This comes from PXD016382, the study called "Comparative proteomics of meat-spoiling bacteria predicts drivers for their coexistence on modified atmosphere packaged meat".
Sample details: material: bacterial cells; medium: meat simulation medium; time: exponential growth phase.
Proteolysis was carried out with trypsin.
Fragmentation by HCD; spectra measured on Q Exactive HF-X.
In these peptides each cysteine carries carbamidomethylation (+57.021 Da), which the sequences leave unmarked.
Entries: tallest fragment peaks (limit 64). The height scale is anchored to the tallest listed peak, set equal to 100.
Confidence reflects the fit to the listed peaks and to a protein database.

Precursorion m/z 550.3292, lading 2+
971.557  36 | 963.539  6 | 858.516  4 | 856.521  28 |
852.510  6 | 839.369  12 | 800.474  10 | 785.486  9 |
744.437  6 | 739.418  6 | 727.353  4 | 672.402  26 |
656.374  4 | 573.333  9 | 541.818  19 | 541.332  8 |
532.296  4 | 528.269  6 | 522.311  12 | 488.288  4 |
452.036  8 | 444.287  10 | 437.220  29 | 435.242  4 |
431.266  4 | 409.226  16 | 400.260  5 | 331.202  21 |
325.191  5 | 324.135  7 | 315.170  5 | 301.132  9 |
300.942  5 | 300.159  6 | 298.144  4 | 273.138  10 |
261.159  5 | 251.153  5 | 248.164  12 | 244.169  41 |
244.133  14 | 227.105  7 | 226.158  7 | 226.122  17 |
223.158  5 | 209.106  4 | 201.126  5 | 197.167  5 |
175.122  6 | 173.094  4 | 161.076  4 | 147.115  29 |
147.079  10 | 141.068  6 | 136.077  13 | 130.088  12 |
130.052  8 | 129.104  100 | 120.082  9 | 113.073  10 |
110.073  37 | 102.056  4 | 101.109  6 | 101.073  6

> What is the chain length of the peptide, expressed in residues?
A total of 10 residues.

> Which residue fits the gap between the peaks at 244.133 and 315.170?
The gap equals 71.037 and corresponds to alanine (A), which has a residue mass of 71.037.

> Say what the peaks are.
mz,ion
147.12,y1 +K
244.17,y2 +P
331.20,y3 +S
444.29,y4 +I
573.33,y5 +E
672.40,y6 +V
785.49,y7 +I
856.52,y8 +A
971.56,y9 +D
244.13,b2 +KD
315.17,b3 +A
656.37,b6 +IVE
129.10,y1-H2O
130.09,y1-NH3
226.16,y2-H2O
226.12,b2-H2O
227.11,b2-NH3
298.14,b3-NH3
101.11,a1
541.82,precursor-NH3 2+
300.16,internal DAI
102.06,immonium E

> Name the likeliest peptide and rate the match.
* KDAIVEISPK (0.99)

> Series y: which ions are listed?
y1, y2, y3, y4, y5, y6, y7, y8 and y9.

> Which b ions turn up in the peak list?
b2, b3 and b6.

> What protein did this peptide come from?
RNA-binding protein KhpB (jag, A0AAW9K8E4, Carnobacterium maltaromaticum), residues 47 to 56.